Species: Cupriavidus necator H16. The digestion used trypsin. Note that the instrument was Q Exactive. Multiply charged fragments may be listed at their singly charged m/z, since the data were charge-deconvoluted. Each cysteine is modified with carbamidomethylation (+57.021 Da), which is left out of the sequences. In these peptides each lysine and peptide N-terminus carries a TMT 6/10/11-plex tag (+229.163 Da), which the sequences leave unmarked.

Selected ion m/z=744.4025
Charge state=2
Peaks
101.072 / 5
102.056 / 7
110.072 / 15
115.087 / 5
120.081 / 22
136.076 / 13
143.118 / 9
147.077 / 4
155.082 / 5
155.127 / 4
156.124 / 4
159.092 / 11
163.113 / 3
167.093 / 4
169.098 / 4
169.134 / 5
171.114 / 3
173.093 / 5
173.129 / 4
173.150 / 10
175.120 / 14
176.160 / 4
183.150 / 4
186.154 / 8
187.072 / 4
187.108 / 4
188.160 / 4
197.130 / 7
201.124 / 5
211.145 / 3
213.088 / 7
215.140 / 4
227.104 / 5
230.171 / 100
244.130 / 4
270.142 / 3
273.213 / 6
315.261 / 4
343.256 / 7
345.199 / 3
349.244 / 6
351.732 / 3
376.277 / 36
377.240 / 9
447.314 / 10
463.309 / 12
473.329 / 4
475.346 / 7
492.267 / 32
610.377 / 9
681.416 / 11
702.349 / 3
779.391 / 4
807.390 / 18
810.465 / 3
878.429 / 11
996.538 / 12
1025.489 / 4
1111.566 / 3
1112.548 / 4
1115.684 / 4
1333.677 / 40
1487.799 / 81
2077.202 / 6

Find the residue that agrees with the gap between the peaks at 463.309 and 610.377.
Observed difference: 147.068. Matching residue: phenylalanine (F). Residue mass: 147.068.

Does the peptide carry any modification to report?
No, none to report.

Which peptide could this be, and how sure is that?
- FDWEAFSK, probability 99%

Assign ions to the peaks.
102.056: Imm-E | 120.081: Imm-F | 159.092: Imm-W | 230.171: tag ion | 349.244: a1 | 376.277: y1 | 377.240: b1 | 463.309: y2 | 492.267: b2 | 610.377: y3 | 681.416: y4 | 779.391: a4 | 807.390: b4 | 810.465: y5 | 878.429: b5 | 996.538: y6 | 1025.489: b6 | 1111.566: y7 | 1487.799: prec